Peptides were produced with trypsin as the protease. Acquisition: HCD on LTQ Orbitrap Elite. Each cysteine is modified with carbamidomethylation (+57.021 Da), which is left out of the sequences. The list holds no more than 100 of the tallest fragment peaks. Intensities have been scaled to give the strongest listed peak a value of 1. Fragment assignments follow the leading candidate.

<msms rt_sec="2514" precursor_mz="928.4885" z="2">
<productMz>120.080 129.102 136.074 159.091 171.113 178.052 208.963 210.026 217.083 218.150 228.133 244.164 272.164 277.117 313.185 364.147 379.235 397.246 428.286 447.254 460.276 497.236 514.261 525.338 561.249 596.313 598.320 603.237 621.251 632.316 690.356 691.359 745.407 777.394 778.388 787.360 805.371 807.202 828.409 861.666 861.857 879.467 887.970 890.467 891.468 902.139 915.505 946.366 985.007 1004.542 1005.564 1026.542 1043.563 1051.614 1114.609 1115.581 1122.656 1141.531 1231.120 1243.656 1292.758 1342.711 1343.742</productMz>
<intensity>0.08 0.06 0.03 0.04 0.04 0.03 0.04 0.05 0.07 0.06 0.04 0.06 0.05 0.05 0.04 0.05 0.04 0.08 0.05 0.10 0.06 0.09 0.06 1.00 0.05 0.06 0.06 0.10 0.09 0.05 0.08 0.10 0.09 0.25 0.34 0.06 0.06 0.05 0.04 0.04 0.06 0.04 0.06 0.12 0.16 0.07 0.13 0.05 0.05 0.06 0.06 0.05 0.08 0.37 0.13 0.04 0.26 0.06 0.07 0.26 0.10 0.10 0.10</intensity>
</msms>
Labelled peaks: 129.102 = y1-H2O+, 171.113 = b2+, 218.150 = y2+, 244.164 = a3+, 272.164 = b3+, 460.276 = y4+, 497.236 = b5-NH3+, 514.261 = b5+, 596.313 = b6-NH3+, 632.316 = y6+, 745.407 = y7+, 915.505 = y9+, 1026.542 = y10-NH3+, 1043.563 = y10+, 1114.609 = y11+, 1243.656 = y12+, 1342.711 = y13+
Best candidate: IGTNQVEAQGIIGDIEAK (99%)
Modified residues: none
Molecular formula: C79H134N22O29
Calculated mass: 1854.9687 Da
Matched intensity: 23%
Bond coverage: 11 of 17
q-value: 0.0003
Precursor neutral mass: 1854.962 Da